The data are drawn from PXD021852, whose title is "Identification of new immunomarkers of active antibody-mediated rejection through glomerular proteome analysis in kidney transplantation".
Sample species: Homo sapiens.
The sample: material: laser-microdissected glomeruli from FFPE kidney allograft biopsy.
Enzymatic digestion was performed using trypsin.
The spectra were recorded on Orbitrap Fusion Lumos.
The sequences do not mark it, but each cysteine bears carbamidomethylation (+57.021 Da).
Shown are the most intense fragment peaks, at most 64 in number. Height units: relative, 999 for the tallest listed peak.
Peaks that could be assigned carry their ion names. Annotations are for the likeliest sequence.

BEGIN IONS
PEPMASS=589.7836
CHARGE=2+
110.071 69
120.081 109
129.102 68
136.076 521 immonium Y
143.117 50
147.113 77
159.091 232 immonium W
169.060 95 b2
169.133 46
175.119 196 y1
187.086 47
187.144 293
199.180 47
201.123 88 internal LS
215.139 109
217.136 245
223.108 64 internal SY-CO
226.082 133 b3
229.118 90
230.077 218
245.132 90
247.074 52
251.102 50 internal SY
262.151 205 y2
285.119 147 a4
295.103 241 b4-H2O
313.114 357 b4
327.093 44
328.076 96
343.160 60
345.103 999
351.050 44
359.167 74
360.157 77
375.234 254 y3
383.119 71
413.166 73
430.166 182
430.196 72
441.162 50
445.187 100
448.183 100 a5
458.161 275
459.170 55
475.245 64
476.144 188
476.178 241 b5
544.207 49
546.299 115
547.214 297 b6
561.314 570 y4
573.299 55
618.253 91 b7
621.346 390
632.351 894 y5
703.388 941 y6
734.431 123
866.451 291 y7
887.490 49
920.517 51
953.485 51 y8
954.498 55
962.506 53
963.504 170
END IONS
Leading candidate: AD(-18.01)GSYAAWLSR
Chance of being right: 85%
Runners-up: other (prob. 15%)
Formula: C53H75N15O16
Cleavages seen: 9 of 10
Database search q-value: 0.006
Observed mass: 1177.553 Da
Residues whose order the peaks leave open: A1-D2